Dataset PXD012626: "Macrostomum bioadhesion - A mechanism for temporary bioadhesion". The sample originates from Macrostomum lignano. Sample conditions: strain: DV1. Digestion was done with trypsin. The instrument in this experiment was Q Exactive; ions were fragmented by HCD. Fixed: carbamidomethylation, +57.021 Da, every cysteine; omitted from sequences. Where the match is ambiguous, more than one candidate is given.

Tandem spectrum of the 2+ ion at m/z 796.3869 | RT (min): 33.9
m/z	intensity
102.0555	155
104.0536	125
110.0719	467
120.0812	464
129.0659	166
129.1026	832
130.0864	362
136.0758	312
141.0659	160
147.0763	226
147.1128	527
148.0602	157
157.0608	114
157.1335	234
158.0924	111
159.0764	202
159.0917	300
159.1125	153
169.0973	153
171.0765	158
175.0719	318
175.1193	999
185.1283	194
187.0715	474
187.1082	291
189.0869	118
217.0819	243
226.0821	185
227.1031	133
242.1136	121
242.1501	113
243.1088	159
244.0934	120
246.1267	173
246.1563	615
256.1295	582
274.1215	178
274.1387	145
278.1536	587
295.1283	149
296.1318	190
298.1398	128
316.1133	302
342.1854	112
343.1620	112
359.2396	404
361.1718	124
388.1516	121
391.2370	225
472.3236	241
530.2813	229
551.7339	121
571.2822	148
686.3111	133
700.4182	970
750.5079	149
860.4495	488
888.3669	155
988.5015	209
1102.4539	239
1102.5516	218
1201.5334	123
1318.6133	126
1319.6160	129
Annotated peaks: 102.06 [imm E] | 104.05 [imm M] | 129.10 [y(1)-18] | 130.09 [y(1)-17] | 147.11 [y(1)] | 159.08 [a(2)] | 187.07 [b(2)] | 278.15 [y(2)] | 391.24 [y(3)] | 551.73 [b(10)(2+)] | 571.28 [b(5)] | 686.31 [b(6)] | 888.37 [b(8)] | 1102.45 [b(10)] | 1201.53 [b(11)]
Top hit: GERLDDSDVDVIMK (confident)
PTMs: none
Calculated mass: 1590.7559 Da
Share of listed intensity explained: 26%